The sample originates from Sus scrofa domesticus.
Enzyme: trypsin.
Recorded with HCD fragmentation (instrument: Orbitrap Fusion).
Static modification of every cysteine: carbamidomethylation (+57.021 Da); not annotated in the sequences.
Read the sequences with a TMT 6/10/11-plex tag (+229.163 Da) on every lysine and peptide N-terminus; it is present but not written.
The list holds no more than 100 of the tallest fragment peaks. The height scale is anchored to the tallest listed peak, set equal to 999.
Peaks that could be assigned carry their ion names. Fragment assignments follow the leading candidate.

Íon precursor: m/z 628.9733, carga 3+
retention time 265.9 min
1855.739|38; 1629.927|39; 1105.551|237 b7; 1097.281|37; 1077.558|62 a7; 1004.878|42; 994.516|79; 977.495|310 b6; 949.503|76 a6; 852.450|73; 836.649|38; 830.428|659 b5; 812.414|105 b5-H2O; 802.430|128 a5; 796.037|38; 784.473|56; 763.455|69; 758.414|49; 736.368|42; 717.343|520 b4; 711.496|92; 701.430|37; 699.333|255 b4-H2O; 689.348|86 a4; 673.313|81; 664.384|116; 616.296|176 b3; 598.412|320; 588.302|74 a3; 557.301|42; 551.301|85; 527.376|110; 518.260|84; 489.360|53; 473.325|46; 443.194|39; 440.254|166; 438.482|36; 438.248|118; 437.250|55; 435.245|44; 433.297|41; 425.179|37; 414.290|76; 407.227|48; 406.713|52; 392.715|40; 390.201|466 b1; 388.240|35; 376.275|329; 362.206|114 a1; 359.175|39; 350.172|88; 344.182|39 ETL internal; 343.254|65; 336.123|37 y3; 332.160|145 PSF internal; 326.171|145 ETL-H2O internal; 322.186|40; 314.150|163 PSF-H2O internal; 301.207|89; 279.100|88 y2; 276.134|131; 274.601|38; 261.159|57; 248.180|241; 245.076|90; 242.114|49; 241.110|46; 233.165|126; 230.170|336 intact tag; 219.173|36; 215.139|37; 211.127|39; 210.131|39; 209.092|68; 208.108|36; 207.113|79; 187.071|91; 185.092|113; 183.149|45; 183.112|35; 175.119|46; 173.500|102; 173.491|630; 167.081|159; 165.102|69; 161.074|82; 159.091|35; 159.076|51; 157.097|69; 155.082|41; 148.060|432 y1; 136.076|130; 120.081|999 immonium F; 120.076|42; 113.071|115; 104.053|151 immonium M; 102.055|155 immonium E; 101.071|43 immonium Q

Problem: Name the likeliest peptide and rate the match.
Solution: CPETLFQPSFIGME - 0.99

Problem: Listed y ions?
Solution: y1, y2 and y3.

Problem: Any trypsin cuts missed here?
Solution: Missed cleavages: none.

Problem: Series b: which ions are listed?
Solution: b1, b3, b4, b5, b6 and b7.